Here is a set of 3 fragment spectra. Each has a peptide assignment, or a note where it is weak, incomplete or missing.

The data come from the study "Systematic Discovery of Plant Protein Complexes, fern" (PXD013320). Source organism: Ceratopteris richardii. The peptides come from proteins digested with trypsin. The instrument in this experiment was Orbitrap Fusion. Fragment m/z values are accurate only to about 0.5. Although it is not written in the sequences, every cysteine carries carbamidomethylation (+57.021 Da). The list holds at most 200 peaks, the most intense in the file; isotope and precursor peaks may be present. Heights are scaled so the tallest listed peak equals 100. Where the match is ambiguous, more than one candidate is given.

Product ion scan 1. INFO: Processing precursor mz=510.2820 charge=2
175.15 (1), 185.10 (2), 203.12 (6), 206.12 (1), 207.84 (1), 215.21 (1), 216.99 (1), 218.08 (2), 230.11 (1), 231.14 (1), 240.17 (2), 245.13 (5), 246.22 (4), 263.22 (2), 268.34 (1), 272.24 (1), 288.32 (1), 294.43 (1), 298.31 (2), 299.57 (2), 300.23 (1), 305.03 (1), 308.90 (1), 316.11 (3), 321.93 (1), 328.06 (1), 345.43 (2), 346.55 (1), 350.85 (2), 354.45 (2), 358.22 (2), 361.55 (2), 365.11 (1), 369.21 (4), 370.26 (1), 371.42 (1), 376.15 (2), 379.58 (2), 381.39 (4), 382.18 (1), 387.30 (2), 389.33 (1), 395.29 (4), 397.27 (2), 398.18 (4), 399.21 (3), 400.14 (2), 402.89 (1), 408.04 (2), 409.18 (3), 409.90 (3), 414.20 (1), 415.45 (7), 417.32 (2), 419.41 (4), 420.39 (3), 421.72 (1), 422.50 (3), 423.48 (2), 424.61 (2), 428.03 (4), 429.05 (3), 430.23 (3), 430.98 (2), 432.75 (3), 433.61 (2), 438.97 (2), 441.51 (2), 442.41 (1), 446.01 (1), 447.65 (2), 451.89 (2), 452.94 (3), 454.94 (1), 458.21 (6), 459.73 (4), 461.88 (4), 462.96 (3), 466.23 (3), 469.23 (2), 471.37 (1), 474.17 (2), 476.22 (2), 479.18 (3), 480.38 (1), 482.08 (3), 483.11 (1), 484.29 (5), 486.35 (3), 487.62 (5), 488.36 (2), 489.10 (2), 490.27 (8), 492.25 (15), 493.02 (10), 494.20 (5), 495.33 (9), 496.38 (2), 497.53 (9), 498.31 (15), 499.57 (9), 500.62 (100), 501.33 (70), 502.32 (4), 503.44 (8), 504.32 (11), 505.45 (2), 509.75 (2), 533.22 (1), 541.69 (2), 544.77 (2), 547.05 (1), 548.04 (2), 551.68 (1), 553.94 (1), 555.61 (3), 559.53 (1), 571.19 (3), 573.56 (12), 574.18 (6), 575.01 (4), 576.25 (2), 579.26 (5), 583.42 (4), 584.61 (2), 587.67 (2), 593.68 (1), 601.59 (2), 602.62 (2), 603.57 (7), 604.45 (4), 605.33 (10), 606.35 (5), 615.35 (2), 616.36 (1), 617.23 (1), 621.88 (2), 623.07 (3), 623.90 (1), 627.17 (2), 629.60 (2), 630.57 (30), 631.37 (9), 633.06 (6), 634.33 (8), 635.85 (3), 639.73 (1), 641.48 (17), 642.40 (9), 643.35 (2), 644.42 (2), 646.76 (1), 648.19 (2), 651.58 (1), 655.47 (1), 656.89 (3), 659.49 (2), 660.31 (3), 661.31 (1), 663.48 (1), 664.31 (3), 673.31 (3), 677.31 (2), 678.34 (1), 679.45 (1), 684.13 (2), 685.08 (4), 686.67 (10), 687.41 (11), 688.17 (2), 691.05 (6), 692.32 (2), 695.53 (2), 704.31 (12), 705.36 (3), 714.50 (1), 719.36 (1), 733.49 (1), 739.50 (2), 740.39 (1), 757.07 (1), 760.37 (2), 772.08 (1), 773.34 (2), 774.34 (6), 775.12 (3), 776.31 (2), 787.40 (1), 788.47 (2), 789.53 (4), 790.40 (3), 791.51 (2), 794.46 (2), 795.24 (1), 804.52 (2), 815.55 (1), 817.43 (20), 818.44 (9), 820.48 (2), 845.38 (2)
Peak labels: y4 490.27, y5 +D 605.33, y6 +V 704.31, y7 +L 817.43, b2 +TT 203.12, b3 +L 316.11, b8 845.38, y6-NH3 687.41, b2-H2O 185.10, b4-H2O 397.27, prec-H2O²⁺ 501.33, y5 iso1 606.35, y6 iso1 705.36, y7 iso1 818.44
Proposed peptides:
#1 TTLVDAMLR: 90%
Chemical formula: C43H78N12O14S
Calculated monoisotopic mass: 1018.5481 Da

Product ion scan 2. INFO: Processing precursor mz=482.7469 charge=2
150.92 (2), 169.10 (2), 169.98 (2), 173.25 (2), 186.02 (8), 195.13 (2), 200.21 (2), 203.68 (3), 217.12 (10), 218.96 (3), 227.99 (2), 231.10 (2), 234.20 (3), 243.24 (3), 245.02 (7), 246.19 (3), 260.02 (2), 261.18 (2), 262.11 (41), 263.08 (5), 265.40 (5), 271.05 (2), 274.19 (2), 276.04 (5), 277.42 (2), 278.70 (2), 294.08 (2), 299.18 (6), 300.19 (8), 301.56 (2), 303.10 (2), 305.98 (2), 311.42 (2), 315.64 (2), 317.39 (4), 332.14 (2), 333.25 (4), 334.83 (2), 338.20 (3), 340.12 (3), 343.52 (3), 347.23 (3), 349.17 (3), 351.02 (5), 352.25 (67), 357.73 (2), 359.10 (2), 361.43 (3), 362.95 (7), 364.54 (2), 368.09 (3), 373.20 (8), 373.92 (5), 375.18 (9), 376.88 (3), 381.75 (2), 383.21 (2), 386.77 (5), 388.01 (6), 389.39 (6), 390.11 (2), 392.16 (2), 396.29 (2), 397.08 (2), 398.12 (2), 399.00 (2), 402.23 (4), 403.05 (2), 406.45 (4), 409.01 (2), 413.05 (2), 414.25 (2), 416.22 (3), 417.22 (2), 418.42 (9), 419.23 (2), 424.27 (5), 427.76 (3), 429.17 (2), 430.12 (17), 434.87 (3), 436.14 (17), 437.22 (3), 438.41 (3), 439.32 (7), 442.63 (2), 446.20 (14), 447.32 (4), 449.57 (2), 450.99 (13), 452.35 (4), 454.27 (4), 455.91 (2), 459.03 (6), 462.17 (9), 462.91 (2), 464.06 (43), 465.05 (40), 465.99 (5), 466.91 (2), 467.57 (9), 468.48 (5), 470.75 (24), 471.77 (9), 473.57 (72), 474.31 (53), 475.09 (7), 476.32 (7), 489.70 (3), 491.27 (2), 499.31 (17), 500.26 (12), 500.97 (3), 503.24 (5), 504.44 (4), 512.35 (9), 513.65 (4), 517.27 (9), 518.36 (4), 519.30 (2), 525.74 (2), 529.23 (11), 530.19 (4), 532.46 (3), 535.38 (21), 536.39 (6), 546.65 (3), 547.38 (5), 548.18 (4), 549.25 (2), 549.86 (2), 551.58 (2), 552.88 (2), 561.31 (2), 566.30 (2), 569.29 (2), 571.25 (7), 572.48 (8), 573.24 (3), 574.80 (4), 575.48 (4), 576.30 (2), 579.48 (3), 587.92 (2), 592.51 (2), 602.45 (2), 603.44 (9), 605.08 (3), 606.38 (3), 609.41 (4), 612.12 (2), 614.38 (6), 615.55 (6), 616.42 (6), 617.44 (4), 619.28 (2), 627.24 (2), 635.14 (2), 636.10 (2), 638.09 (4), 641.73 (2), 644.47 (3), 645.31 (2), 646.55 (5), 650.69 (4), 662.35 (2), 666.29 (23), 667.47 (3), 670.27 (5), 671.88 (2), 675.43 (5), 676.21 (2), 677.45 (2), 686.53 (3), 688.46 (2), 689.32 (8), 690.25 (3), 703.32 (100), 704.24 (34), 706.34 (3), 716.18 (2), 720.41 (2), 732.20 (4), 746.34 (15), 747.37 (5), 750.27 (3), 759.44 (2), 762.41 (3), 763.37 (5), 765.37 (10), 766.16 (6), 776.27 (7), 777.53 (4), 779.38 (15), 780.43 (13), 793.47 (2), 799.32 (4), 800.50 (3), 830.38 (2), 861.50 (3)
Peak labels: y3 +SSR 349.17, y4 +S 436.14, y5 +V 535.38, y7 +PA 703.32, y7²⁺ 352.25, b4 430.12, b5 +V 529.23, y5-H2O 517.27, y2 or b2 262.11, prec-H2O²⁺ 473.57, y4 iso1 437.22, b5 iso1 530.19, y5 iso1 536.39, y7 iso1 704.24
Proposed peptides:
#1 FNPAVSSSR: 70%

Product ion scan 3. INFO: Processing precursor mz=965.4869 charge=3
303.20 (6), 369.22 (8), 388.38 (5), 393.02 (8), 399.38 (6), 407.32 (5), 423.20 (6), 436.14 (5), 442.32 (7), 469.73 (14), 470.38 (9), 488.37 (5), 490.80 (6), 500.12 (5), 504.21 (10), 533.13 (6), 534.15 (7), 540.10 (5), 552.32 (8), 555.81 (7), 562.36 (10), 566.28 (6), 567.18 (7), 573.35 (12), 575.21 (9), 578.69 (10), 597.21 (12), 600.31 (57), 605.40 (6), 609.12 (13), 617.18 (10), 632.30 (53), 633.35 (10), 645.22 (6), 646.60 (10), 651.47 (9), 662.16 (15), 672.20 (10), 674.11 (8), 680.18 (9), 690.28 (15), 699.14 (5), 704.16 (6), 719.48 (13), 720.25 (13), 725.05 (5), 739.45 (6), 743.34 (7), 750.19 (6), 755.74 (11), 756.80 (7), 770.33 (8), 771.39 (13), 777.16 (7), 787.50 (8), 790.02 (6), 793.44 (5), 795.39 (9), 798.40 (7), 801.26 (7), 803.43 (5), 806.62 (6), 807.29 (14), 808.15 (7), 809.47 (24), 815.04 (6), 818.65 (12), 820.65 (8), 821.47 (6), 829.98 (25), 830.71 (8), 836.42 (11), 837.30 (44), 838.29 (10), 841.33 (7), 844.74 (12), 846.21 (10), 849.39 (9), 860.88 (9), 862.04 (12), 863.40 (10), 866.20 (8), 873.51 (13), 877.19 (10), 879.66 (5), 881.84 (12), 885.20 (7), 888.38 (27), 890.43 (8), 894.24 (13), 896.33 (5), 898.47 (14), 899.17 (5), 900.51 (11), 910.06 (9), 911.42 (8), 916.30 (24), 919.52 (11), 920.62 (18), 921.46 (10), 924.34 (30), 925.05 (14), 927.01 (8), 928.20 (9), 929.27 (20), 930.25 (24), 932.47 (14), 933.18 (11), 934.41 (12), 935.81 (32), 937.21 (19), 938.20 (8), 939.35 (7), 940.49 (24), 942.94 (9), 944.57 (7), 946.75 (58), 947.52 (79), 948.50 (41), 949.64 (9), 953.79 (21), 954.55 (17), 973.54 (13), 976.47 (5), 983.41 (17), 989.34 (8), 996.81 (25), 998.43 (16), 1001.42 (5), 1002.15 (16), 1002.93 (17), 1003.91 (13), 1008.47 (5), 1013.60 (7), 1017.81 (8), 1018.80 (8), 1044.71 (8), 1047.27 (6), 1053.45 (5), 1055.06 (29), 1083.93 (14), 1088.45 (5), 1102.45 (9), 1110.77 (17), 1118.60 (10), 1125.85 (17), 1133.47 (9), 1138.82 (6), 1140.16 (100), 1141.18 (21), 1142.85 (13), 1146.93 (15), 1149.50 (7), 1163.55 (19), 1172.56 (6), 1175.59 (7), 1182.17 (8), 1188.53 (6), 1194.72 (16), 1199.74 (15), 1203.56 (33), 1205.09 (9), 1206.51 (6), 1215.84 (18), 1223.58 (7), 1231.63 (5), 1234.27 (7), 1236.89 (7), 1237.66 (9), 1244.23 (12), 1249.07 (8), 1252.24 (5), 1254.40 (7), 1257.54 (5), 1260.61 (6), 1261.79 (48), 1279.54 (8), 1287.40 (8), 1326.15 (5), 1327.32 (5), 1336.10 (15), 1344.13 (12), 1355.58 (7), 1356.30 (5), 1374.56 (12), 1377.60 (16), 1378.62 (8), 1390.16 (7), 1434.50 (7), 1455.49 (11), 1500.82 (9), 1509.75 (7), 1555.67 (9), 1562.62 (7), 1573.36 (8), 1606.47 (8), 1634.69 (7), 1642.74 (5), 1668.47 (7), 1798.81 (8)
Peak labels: -
Proposed peptides: no confident match